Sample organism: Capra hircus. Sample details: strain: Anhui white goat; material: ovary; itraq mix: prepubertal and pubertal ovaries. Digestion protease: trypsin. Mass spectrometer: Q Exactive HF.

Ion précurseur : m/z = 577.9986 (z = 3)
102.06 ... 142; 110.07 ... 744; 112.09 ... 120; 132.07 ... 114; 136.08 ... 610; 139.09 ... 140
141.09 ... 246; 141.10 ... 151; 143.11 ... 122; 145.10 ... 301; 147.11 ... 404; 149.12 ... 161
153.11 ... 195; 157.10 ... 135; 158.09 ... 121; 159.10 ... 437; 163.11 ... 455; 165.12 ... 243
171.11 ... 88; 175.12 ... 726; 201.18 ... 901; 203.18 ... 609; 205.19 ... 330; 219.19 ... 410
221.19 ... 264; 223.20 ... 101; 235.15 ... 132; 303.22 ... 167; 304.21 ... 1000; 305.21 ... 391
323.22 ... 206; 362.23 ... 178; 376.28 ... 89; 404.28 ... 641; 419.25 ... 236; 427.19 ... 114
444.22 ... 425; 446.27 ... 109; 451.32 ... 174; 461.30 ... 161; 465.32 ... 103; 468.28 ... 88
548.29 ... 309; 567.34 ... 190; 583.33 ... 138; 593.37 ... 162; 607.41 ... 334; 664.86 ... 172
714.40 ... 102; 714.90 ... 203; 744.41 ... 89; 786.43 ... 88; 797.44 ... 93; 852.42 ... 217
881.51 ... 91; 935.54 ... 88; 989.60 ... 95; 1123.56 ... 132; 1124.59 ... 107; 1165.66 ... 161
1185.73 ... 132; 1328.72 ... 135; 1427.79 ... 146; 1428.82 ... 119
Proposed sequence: (itraq8)-VYTENVDK(itraq8)R
P(correct): 95%
Also possible: none
Formula: C62[13C]14H126N20[15N]2O23 | Monoisotopic mass: 1730.9777 Da | Explained intensity: 31% | Bond coverage: 5 of 8 | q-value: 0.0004 | Stretches of unproven order: T3-E4, N5-D7
Ion assignments: 175.12 [y1], 607.41 [y2], 304.21 [y2^2], 935.54 [y5], 468.28 [y5^2], 1165.66 [y7], 583.33 [y7^2], 1328.72 [y8], 664.86 [y8^2], 404.28 [b1], 567.34 [b2], 797.44 [b4], 158.09 [y1-17], 376.28 [a1], 102.06 [imm. E], 112.09 [imm. R-17], 136.08 [imm. Y]